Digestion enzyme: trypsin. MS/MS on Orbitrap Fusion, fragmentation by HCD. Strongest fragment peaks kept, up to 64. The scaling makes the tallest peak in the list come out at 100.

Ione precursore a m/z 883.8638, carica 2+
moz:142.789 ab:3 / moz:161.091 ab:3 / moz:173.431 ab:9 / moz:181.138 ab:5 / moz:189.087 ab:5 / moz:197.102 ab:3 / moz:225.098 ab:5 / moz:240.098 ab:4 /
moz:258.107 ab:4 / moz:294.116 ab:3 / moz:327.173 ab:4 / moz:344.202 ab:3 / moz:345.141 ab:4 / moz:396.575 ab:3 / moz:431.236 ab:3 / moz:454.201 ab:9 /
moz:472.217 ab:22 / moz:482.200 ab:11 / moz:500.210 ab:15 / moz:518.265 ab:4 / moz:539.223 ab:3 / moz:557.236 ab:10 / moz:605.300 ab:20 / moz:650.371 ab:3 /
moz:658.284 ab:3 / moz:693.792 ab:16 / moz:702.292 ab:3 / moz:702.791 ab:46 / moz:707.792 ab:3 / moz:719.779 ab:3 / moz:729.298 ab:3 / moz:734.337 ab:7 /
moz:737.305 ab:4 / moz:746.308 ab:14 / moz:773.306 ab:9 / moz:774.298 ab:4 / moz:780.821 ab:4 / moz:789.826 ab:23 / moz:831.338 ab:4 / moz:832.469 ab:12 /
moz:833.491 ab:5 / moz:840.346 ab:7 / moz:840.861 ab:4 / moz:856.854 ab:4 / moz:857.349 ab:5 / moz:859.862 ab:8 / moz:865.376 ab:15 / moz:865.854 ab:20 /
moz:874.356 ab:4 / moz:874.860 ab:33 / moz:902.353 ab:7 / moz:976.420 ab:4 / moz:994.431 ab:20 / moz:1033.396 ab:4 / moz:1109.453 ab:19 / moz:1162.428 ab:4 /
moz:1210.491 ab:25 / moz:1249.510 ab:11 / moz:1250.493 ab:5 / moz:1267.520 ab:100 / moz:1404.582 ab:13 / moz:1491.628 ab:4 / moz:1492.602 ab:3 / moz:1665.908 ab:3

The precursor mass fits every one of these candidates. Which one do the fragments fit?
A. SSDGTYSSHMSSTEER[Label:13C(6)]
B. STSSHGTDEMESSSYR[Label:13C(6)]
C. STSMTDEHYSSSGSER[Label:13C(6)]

Candidate B: STSSHGTDEMESSSYR[Label:13C(6)]. Matches (b and y ions) = 2 for A, 25 for B and 6 for C.

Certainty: 99%
What each peak is: a2 at 161.091, y1 at 181.138, b2 at 189.087, internal-SH-28 at 197.102, internal-SH at 225.098, b3-18 at 258.107, y2-17 at 327.173, y2 at 344.202, b4-18 at 345.141, y3 at 431.236, a5 at 472.217, b5-18 at 482.200, b5 at 500.210, y4 at 518.265, b6-18 at 539.223, b6 at 557.236, y5 at 605.300, b7 at 658.284, y12-18^2 at 693.792, y12^2 at 702.791, y6 at 734.337, y13-18^2 at 737.305, y13^2 at 746.308, b8 at 773.306, y14-18^2 at 780.821, y14^2 at 789.826, y15-18^2 at 831.338, y15^2 at 840.346, y7 at 865.376, a9 at 874.356, precursor-18^2 at 874.860, b9 at 902.353, y8-18 at 976.420, y8 at 994.431, b10 at 1033.396, y9 at 1109.453, b11 at 1162.428, y10 at 1210.491, y11-18 at 1249.510, y11-17 at 1250.493, y11 at 1267.520, y12 at 1404.582, y13 at 1491.628